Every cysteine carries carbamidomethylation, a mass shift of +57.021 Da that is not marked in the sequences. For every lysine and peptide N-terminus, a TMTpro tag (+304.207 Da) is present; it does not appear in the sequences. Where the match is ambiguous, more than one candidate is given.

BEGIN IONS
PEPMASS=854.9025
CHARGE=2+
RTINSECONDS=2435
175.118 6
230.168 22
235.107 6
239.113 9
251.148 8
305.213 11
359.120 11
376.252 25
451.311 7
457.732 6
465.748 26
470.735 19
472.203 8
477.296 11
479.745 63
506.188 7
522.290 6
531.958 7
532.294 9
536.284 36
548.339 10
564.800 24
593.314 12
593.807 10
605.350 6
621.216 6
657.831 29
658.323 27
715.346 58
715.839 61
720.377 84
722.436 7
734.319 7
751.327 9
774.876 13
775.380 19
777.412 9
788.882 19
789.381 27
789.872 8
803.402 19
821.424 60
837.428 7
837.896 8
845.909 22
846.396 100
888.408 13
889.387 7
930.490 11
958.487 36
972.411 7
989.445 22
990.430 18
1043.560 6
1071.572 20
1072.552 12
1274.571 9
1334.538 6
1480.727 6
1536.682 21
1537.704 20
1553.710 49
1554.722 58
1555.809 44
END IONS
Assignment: TENATGPSSCPQR (90%)
Chemical formula: C62[13C]7H114N20[15N]2O26S
Calculated mass: 1707.8171 Da
Mass error: -15.6 ppm
Cleavages seen: 4 of 12
Order not shown by the fragments: T1-A4, G6-P7, S8-Q12
Marked peaks: y1 +R at 175.118; y6 at 734.319; y8 +GP at 888.408; y9 +T at 989.445; b4 at 720.377; b5 +T at 821.424; y9-NH3 at 972.411; b5-H2O at 803.402; b7-NH3 at 958.487; prec-H2O^2 at 845.909; prec-NH3^2 at 846.396; tag ion at 305.213

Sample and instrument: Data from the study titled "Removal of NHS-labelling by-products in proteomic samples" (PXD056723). Species in the dataset: Homo sapiens and Bos taurus. The sample: strain: Expi293; material: cell line tryptic peptides; treatment: Tris quench. Proteins were digested with trypsin. Run on Orbitrap Ascend, fragmented with HCD.